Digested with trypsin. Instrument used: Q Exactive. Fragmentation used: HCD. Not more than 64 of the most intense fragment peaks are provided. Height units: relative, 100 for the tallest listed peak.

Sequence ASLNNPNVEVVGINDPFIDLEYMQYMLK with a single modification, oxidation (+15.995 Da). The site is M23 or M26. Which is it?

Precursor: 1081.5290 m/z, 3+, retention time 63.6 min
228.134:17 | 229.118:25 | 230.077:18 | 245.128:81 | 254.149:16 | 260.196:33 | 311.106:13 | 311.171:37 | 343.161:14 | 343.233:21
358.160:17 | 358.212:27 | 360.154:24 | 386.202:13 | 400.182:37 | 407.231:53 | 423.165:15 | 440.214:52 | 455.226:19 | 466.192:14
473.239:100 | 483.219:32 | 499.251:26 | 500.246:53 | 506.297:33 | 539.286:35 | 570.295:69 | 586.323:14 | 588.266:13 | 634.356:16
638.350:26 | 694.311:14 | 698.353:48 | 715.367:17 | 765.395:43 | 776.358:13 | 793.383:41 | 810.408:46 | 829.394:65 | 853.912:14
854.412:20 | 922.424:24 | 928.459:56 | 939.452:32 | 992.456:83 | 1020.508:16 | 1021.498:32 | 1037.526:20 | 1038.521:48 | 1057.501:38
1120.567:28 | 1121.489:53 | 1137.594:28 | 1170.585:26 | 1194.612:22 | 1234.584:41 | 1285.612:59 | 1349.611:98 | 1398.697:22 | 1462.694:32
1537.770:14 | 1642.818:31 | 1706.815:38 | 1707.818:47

ASLNNPNVEVVGINDPFIDLEYMQYM(ox)LK, modified at M26. Take y3 at 407.231, y4 at 570.295 and y5 at 698.353: this evidence fits M26 and not M23.

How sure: confident, 99%
Fragment matches: int. LN at 228.134; int. VE at 229.118; int. ND at 230.077; int. PF at 245.128; b3-H2O at 254.149; y2 at 260.196; int. YM(ox) at 311.106; int. PNV at 311.171; int. NVE at 343.161; y3-CH4SO at 343.233; int. DLE at 358.160; int. PFI at 358.212; int. DPF at 360.154; b4 at 386.202; int. GIND at 400.182; y3 at 407.231; int. PNVE at 440.214; int. DPFI at 473.239; b5-NH3 at 483.219; b5 at 500.246; y4-CH4SO at 506.297; int. PNVEV at 539.286; y4 at 570.295; int. PFIDL at 586.323; y5-CH4SO at 634.356; int. PNVEVV at 638.350; b7-NH3 at 694.311; y5 at 698.353; int. PFIDLE at 715.367; y6-CH4SO at 765.395; b8-NH3 at 793.383; b8 at 810.408; y6 at 829.394; y13 2+ at 853.912; y13 2+ iso1 at 854.412; b9-NH3 at 922.424; y7-CH4SO at 928.459; b9 at 939.452; y7 at 992.456; b10-H2O at 1020.508; b10-NH3 at 1021.498; b10 at 1038.521; y8-CH4SO at 1057.501; b11-NH3 at 1120.567; b11 at 1137.594; y9-CH4SO at 1170.585; b12 at 1194.612; y9 at 1234.584; y10-CH4SO at 1285.612; y10 at 1349.611; y11-CH4SO at 1398.697; y11 at 1462.694; y13-CH4SO at 1642.818; y13 at 1706.815; y13 iso1 at 1707.818